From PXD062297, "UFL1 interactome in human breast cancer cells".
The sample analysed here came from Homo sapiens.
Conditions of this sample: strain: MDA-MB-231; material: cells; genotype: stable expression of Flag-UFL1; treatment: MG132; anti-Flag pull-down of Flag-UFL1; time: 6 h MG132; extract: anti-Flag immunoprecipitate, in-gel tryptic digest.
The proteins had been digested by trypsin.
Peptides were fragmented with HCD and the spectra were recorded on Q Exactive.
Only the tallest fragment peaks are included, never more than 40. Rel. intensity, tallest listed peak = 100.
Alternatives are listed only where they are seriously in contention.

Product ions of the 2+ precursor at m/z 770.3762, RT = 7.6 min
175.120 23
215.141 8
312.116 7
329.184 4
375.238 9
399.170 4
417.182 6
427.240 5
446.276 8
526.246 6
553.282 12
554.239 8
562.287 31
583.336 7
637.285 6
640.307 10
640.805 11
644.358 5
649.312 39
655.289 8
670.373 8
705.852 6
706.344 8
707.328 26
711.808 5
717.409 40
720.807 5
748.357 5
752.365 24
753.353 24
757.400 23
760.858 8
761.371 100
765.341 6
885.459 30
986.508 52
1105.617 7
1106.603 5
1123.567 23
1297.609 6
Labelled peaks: 175.120 -> y1 | 215.141 -> a2 | 312.116 -> C(+71.04)H internal | 375.238 -> y3 | 399.170 -> b3-H2O | 417.182 -> b3 | 446.276 -> y4 | 526.246 -> a4 | 553.282 -> y10-H2O²⁺ | 554.239 -> b4 | 562.287 -> y10²⁺ | 583.336 -> y5 | 637.285 -> b5-H2O | 640.307 -> y11-H2O²⁺ | 640.805 -> y11-H2O²⁺ isotope | 649.312 -> y11²⁺ | 655.289 -> b5 | 670.373 -> y6 | 705.852 -> y12²⁺ | 757.400 -> y7 | 761.371 -> prec-H2O²⁺ | 765.341 -> b6-H2O | 885.459 -> y8 | 986.508 -> y9 | 1123.567 -> y10 | 1297.609 -> y11
Candidate: ELC(+71.04)HTQSSHASLR
Reliability: high, 90%
Other possibilities: none found
Error: +7.7 ppm | Share of listed intensity explained: 73% | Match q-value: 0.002 | Protein's organism: Homo sapiens